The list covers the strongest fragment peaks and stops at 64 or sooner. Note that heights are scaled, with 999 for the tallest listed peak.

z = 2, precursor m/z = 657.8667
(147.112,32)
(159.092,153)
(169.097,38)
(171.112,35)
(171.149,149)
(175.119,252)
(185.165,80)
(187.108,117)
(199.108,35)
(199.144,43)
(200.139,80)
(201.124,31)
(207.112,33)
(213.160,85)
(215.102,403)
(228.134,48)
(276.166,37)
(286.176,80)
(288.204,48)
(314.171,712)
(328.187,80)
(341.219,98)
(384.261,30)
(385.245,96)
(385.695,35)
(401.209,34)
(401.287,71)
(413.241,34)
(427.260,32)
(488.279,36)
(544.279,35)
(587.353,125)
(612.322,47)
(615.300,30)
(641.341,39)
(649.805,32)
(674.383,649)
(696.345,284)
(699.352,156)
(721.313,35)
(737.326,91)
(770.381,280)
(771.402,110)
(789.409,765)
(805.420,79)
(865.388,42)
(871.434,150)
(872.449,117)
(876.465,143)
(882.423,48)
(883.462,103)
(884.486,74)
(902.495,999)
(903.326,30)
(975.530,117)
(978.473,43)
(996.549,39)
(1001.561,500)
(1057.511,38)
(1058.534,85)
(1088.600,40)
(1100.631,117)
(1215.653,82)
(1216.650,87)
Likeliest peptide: VDVVLDSGELLR
Est. probability: 0.99
Theoretical neutral mass: 1313.7191 Da
Share of listed intensity explained: 67%
Backbone bonds with an ion: 10 of 11
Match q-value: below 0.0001
Neutral mass: 1313.719 Da
Annotated peaks:
y1: 175.119
y2: 288.204
y3: 401.287
y5: 587.353
y6: 674.383
y7: 789.409
y8: 902.495
y9: 1001.561
y10: 1100.631
y11: 1215.653
b2: 215.102
b3: 314.171
b4: 413.241
y3-NH3: 384.261
y7-H2O: 771.402
y8-H2O: 884.486
a2: 187.108
a3: 286.176
a4: 385.245
int(VV-CO): 171.149
int(VL-CO): 185.165
int(VV): 199.144
int(VL): 213.160
int(VLD): 328.187
y11 13C: 1216.650
Likely co-fragmented peptide: LPTSITDALWTASGGHVSR/3 at m/z 657.01, with y6 612.322, y7 699.352, y9 871.434, y10 1057.511

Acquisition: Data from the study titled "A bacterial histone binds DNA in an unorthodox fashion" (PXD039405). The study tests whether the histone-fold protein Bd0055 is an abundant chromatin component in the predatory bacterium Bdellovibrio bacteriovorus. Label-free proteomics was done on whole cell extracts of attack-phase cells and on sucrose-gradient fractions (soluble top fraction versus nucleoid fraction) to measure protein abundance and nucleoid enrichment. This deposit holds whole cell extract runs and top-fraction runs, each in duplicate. Whole cell extracts or sucrose-gradient fractions digested with LysC/trypsin (iST PreOmics kit); nano-LC C18 with DMSO/formic acid gradients; data-dependent positive mode on Q Exactive (HCD) or LTQ Orbitrap Velos (CID); MaxQuant label-free quantification. Conditions of this sample: organism: Bdellovibrio bacteriovorus; material: cells; extract: whole cell extract; method: Q Exactive, HCD, 120 min gradient. The proteins had been digested by trypsin. Frag. method: HCD.